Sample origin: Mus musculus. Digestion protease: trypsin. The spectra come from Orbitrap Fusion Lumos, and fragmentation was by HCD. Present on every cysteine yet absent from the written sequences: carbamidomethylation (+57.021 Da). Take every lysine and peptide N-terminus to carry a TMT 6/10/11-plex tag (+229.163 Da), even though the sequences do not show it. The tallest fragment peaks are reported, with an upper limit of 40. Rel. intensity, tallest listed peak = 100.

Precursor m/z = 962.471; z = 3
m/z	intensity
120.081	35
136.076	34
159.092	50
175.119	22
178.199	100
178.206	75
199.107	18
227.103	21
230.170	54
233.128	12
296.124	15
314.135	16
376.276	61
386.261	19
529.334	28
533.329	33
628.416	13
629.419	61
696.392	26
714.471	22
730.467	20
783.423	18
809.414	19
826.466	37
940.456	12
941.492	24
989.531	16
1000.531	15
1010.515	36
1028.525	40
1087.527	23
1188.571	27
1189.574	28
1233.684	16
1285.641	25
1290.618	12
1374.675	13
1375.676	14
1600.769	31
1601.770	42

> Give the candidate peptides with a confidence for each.
1. GVFYSTGSWAPESVTFMYQTLER: 0.99

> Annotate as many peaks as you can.
120.081 is immonium F, 136.076 is immonium Y, 159.092 is immonium W, 175.119 is y1, 199.107 is PE-CO internal, 227.103 is PE internal, 230.170 is cleaved tag, 296.124 is PES-H2O internal, 314.135 is PES internal, 386.261 is b2, 533.329 is b3, 696.392 is b4, 783.423 is b5, 809.414 is y6, 940.456 is y7, 941.492 is b7, 1000.531 is a8, 1010.515 is b8-H2O, 1028.525 is b8, 1087.527 is y8, 1188.571 is y9, 1189.574 is y9+i, 1285.641 is b10, 1374.675 is y11, 1375.676 is y11+i, 1600.769 is y13, 1601.770 is y13+i

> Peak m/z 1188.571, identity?
Ion: y9. m/z: 1188.571. Corresponds to the last 9 residues (TFMYQTLER), charge 1+.

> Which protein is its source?
Phosphatidylinositol-glycan-specific phospholipase D (Gpld1, Q8VCU2), residues 326 to 348.

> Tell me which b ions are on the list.
b2, b3, b4, b5, b7, b8 and b10.